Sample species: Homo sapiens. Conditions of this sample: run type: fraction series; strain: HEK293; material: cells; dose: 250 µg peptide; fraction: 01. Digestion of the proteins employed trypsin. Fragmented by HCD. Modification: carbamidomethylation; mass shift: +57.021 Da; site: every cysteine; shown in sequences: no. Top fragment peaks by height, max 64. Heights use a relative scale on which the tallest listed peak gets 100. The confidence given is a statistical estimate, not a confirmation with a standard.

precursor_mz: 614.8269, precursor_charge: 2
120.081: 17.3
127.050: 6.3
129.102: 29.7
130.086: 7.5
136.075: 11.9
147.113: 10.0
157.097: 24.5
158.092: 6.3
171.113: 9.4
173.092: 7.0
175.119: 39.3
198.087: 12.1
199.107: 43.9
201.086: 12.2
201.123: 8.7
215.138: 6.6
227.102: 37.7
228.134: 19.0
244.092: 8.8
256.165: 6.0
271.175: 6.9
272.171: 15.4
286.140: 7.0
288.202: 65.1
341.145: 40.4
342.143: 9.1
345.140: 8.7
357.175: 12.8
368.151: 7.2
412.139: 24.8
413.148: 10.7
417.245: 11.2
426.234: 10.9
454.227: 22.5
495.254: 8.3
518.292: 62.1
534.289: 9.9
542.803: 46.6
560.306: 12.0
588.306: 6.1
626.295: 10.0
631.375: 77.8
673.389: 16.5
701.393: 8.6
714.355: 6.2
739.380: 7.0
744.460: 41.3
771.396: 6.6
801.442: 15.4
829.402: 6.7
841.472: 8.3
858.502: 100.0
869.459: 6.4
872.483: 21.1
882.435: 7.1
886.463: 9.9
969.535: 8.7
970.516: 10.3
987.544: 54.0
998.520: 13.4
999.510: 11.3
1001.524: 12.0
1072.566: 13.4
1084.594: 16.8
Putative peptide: [Carbamyl]-TPENLITEIR (very strong)
PTMs: carbamylation on the N-terminus | Theoretical neutral mass: 1227.6459 Da | Precursor mass error: -5.4 ppm
Annotated peaks:
| m/z | ion |
|---|---|
| 858.502 | y7 |
| 631.375 | y5 |
| 288.202 | y2 |
| 518.292 | y4 |
| 987.544 | y8 |
| 542.803 | y9 2+ |
| 199.107 | int. PE-CO |
| 744.460 | y6 |
| 341.145 | int. PEN |
| 175.119 | y1 |
| 227.102 | int. PE |
| 454.227 | int. PENL |
| 228.134 | int. NL |
| 1084.594 | y9 |
| 357.175 | int. ENL |
| 417.245 | y3 |
| 970.516 | y8-NH3 |
| 534.289 | y9-NH3 2+ |
| 244.092 | int. EN |
| 969.535 | y8-H2O |
| 841.472 | y7-NH3 |
| 271.175 | y2-NH3 |
| 215.138 | int. IT |
| 158.092 | y1-NH3 |